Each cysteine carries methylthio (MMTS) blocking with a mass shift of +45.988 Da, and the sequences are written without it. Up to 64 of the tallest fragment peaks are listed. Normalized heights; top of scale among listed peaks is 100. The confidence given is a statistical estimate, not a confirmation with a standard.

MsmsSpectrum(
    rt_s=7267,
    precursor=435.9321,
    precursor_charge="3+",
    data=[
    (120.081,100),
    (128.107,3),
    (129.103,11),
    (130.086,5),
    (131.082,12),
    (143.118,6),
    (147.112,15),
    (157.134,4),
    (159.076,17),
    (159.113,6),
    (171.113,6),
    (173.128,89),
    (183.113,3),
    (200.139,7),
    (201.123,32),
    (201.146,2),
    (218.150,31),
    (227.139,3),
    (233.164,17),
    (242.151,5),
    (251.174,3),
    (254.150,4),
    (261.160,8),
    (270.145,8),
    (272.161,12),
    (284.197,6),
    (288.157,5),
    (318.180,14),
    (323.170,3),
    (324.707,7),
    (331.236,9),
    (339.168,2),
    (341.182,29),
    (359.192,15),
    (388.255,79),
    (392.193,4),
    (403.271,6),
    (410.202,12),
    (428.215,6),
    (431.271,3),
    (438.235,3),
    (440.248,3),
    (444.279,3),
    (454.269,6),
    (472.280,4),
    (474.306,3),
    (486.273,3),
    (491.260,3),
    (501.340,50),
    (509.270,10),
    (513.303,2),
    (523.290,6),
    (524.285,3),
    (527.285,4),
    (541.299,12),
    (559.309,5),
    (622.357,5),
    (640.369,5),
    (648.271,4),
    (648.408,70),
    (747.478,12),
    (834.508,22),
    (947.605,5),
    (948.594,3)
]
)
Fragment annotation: y1 +K 147.112, y2 +A 218.150, y3 +L 331.236, y4 +G 388.255, y5 +L 501.340, y5²⁺ 251.174, y6 +F 648.408, y6²⁺ 324.707, y7 +V 747.478, y8 +S 834.508, y9²⁺ +L 474.306, b2 +SI 201.123, b3 +S 288.157, b4 +A 359.192, b5 +L 472.280, b6 +S 559.309, y1-H2O 129.103, y1-NH3 130.086, y2-H2O 200.139, b2-H2O 183.113, b3-H2O 270.145, b4-H2O 341.182, b5-H2O 454.269, b6-H2O 541.299, b7-H2O 640.369, a2 173.128, a5 444.279, internal-SA-CO 131.082, internal-LG-CO 143.118, internal-SA 159.076, internal-LG 171.113, internal-FL-CO 233.164, internal-GLA 242.151, internal-ISA-H2O 254.150, internal-FL 261.160, internal-ISA 272.161, internal-LGL 284.197, internal-FLG 318.180, imm(F) 120.081
ID: SISALSVFLGLAK, probability 99%
Formula: C61H104N14O17; Theoretical neutral mass: 1304.7704 Da; Mass error: +3.1 ppm; Explained intensity: 87%; Bond coverage: 11 of 12; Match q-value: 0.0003; Protein match: Long-chain fatty acid transport protein 5 (Slc27a5, Q9ES38); Position in protein: 184-196; Observed mass: 1304.774 Da

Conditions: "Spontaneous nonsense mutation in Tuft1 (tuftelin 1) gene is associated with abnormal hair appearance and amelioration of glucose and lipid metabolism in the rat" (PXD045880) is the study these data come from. Organism: Rattus norvegicus. The sample: strain: BXH6 recombinant inbred; material: liver; genotype: Tuft1 nonsense mutant. Proteins were proteolysed with trypsin. MS2 spectra: HCD, acquired on Orbitrap Exploris 480.